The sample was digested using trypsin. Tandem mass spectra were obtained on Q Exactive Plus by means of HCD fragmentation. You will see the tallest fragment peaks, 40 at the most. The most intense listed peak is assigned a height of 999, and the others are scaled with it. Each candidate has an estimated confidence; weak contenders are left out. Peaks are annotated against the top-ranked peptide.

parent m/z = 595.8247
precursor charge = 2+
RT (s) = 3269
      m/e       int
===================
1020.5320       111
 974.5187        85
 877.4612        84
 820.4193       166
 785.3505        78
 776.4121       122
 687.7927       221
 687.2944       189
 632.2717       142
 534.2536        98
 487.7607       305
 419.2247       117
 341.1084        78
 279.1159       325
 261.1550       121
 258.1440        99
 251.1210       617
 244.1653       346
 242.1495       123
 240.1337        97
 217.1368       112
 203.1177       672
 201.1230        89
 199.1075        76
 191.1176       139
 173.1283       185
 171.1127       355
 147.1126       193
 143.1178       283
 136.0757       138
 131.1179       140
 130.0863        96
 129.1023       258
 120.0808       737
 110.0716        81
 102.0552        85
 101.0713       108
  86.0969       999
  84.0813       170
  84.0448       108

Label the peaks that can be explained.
[(147.1126, "y1"), (244.1653, "y2"), (820.4193, "y7"), (1020.5320, "y9"), (171.1127, "b2"), (258.1440, "b3"), (129.1023, "y1-H2O"), (130.0863, "y1-NH3"), (240.1337, "b3-H2O"), (143.1178, "a2"), (173.1283, "internal-SI-CO"), (201.1230, "internal-SI"), (84.0448, "Imm-E-H2O"), (84.0813, "Imm-K-NH3"), (86.0969, "Imm-L/I"), (102.0552, "Imm-E"), (120.0808, "Imm-F")]

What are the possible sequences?
VASINSEFVPK [99%]

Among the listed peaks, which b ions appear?
b2 and b3.